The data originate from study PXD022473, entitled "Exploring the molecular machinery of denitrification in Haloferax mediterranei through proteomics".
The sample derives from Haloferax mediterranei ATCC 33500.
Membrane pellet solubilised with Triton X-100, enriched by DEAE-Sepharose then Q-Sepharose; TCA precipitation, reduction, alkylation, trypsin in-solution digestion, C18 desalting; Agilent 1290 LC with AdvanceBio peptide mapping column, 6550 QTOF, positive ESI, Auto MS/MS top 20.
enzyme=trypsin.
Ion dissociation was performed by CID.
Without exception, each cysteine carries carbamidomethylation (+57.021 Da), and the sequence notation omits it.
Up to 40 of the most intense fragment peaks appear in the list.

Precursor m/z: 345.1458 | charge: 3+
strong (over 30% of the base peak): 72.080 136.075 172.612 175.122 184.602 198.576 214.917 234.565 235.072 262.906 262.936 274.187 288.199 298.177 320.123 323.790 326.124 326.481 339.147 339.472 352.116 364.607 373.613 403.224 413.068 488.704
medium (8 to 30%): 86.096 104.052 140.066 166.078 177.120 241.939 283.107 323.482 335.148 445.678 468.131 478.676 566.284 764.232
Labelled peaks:
y2 288.20
y3 403.22
y4 566.28
y8(2+) 488.70
b5 468.13
precursor-H2O(3+) 339.15
precursor-NH3(3+) 339.47
Imm-L/I 86.10
Imm-Y 136.08
Candidate: GSGIDYDLR plus a calcium ion in place of two protons (+37.947 Da), site not determined (prob. 90%)